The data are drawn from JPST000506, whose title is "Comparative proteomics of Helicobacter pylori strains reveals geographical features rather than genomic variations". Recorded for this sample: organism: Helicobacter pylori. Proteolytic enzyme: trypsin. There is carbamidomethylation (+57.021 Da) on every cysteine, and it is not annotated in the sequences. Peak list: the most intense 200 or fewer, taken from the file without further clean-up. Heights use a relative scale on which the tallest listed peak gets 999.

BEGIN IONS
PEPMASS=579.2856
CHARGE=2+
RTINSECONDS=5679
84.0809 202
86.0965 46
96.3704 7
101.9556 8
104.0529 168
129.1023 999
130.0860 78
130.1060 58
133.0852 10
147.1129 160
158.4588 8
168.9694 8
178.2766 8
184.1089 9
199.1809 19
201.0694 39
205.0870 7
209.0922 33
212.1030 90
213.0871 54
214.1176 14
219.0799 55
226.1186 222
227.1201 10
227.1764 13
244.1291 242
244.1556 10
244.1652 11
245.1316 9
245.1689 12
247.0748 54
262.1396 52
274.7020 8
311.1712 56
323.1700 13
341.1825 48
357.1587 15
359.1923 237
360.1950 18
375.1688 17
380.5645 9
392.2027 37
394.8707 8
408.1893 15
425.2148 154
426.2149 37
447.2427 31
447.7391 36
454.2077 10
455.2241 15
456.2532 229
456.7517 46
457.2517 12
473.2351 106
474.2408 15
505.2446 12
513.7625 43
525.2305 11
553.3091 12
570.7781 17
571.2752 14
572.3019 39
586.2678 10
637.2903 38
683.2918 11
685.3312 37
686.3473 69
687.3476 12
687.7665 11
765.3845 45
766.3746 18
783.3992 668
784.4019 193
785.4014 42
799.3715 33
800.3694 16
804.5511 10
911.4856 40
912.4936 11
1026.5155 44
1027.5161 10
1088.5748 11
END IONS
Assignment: MDKPNVNPDK (high, 99%)
Formula: C48H80N14O17S | Mass error: +1.7 ppm | Explained intensity: 89% | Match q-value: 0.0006 | Source protein: Translation initiation factor IF-2 (infB, P55972) | Taxon: Helicobacter pylori | Observed mass: 1156.557 Da
Annotated peaks: y1-H2O 129.10, y7 783.40, y2-H2O 244.13, y3 359.19, y8²⁺ 456.25, imm(K-NH3) 84.08, y7 13C 784.40, imm(M) 104.05, y1 147.11, internal-PNVN 425.21, y4 473.24, internal-PN 212.10, y1-NH3 130.09, y6 686.35, y1-H2O 13C 130.11, internal-PNV 311.17, a2 219.08, b2 247.07, internal-PD 213.09, y2 262.14, y3-H2O 341.18, y8²⁺ 13C 456.75, y7-H2O 765.38, y9 1026.52, y9²⁺ 513.76, y7 13C2 785.40, y8 911.49, y5 572.30, internal-PNVNPD 637.29, b6 685.33, y7²⁺ 392.20, internal-PNVN 13C 426.21, y8-NH3²⁺ 447.74, b7 799.37, y8-H2O²⁺ 447.24, y3 13C 360.20, y7-NH3 766.37, b3 375.17, prec-NH3²⁺ 570.78, b7 13C 800.37, b3-H2O 357.16, y4 13C 474.24, y4-H2O 455.22, prec-NH3²⁺ 13C 571.28, internal-NV 214.12, y6 13C 687.35, y9-NH3²⁺ 505.24, y8²⁺ 13C2 457.25, y8 13C 912.49, y9 13C 1027.52, b4-H2O 454.21, b5 586.27, y2-H2O 13C 245.13, internal-PN-CO 184.11